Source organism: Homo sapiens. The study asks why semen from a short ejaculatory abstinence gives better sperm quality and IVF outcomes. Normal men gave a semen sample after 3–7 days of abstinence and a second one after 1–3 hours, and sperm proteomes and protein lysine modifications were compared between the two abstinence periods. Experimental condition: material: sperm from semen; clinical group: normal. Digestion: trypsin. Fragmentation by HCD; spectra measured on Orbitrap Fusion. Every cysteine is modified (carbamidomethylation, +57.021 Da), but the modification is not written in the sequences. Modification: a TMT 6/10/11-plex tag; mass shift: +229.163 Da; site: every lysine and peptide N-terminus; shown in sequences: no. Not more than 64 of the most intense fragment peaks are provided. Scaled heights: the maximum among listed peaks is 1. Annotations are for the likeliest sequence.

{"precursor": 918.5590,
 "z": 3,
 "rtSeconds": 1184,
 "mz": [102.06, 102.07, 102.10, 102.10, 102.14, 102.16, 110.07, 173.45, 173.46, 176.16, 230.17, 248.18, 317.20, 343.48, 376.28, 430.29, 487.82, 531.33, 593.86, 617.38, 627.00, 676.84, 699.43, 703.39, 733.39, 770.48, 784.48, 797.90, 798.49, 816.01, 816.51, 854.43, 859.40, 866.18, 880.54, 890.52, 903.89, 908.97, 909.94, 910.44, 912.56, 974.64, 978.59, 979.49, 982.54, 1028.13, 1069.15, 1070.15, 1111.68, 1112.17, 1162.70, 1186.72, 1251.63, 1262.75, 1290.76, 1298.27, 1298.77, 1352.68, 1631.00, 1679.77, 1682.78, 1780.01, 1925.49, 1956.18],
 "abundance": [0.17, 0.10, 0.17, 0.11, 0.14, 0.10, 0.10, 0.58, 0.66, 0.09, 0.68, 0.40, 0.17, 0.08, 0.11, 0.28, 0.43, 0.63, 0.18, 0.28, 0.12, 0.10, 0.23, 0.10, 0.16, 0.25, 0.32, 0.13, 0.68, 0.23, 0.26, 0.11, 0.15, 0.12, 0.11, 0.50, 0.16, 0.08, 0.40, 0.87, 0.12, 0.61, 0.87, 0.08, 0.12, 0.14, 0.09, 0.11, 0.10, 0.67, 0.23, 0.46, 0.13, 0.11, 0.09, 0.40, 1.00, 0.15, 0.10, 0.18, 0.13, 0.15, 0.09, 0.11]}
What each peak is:
m/z 230.17: whole tag
m/z 317.20: b(1)
m/z 376.28: y(1)
m/z 430.29: b(2)
m/z 487.82: y(5)(2+)
m/z 531.33: b(3)
m/z 593.86: y(7)(2+)
m/z 617.38: y(4)
m/z 699.43: b(5)
m/z 784.48: b(11)(2+)
m/z 798.49: b(6)
m/z 816.01: y(9)(2+)
m/z 816.51: y(9)(2+) M+1
m/z 880.54: y(10)(2+)
m/z 890.52: b(13)(2+)
m/z 912.56: precursor-18(3+)
m/z 974.64: y(5)
m/z 978.59: y(12)(2+)
m/z 1028.13: y(13)(2+)
m/z 1069.15: b(14)(2+)
m/z 1112.17: y(15)(2+)
m/z 1162.70: y(16)(2+)
m/z 1186.72: y(7)
m/z 1631.00: y(9)
m/z 1780.01: b(13)
m/z 1956.18: y(12)
Proposed peptide: SLTPAVPVESKPDKPSGK [very strong, 99%]
Modifications: only the fixed ones
Formula: C113[13C]16H217N25[15N]4O35
Error: +1.5 ppm
Explained intensity: 51%
Cleavages seen: 11 of 17
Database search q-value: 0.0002
Precursor neutral mass: 2752.655 Da